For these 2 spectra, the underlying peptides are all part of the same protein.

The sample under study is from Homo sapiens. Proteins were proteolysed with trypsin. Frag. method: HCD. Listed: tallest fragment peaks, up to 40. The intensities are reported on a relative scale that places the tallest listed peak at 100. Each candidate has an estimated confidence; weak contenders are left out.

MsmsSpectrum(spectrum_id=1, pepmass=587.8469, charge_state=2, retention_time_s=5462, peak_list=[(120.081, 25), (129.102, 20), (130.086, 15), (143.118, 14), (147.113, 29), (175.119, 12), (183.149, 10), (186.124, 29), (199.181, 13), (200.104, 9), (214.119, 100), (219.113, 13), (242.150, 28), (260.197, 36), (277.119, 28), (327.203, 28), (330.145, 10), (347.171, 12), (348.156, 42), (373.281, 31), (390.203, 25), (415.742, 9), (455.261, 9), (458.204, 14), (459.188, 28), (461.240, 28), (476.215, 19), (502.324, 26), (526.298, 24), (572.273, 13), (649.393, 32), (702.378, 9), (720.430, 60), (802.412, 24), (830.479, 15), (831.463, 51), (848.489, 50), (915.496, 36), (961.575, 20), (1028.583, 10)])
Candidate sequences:
1. (carb)-GLLQAFELLK, 99%
Annotation:
ion	m/z
immonium F	120.081
y1-18	129.102
y1-17	130.086
y1	147.113
a2	186.124
QA internal	200.104
b2	214.119
AF internal	219.113
LQ internal	242.150
y2	260.197
FE internal	277.119
b3	327.203
AFE-18 internal	330.145
QAF internal	347.171
AFE internal	348.156
y3	373.281
FEL internal	390.203
y7-18(2+)	415.742
b4	455.261
AFEL internal	461.240
QAFE internal	476.215
y4	502.324
b5	526.298
y5	649.393
y6	720.430
b7	802.412
y7-18	830.479
y7-17	831.463
y7	848.489
b8	915.496
y8	961.575
b9	1028.583

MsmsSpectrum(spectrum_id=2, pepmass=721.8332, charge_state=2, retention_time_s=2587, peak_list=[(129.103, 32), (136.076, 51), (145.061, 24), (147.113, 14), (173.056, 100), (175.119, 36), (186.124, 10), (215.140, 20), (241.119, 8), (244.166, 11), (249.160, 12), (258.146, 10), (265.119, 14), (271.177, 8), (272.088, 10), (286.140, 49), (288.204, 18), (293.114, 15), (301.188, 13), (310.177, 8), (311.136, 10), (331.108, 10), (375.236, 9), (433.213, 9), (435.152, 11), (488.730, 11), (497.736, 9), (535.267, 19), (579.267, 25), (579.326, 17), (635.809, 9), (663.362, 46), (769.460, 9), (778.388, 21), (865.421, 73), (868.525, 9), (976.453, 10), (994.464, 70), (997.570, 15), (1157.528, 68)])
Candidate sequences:
1. (carb)-EIYESDKC(cam)SIR, 99%
Annotation:
ion	m/z
immonium Y	136.076
a1	145.061
b1	173.056
y1	175.119
a2	258.146
YE-28 internal	265.119
y2-17	271.177
b2	286.140
y2	288.204
YE internal	293.114
y3	375.236
y7(2+)	433.213
y8-18(2+)	488.730
y8(2+)	497.736
y4	535.267
y9(2+)	579.267
y10(2+)	635.809
y5	663.362
y6	778.388
y7	865.421
y8-18	976.453
y8	994.464
y9	1157.528

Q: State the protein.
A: Titin (TTN, Q8WZ42).